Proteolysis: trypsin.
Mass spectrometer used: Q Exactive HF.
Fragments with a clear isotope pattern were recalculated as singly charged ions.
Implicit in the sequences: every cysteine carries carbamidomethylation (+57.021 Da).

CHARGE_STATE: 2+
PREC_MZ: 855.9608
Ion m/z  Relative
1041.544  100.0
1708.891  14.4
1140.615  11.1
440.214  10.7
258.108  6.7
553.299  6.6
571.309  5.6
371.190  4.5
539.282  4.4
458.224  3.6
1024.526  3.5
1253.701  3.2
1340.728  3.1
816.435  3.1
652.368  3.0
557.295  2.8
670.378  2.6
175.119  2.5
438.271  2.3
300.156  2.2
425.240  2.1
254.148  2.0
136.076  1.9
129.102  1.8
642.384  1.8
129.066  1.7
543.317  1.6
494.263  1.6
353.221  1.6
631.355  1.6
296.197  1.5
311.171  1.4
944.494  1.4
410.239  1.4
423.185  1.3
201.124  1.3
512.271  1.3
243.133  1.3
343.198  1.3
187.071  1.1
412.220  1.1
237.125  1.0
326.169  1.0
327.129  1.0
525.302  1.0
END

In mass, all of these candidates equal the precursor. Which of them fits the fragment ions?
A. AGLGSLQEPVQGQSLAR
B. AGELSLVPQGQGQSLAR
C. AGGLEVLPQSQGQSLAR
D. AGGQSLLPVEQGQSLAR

Which one? B, AGELSLVPQGQGQSLAR.

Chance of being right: 0.99
Marked peaks: 175.119 -> y1+, 631.355 -> y6+, 816.435 -> y8+, 944.494 -> y9+, 1041.544 -> y10+, 1140.615 -> y11+, 1253.701 -> y12+, 1340.728 -> y13+, 129.066 -> b2+, 258.108 -> b3+, 371.190 -> b4+, 458.224 -> b5+, 571.309 -> b6+, 670.378 -> b7+, 1024.526 -> y10-NH3+, 512.271 -> y10-H2O++, 440.214 -> b5-H2O+, 553.299 -> b6-H2O+, 652.368 -> b7-H2O+, 343.198 -> a4+, 543.317 -> a6+, 642.384 -> a7+, 187.071 -> internal-GE, 201.124 -> internal-LS, 243.133 -> internal-EL, 300.156 -> internal-GEL, 438.271 -> internal-LVPQ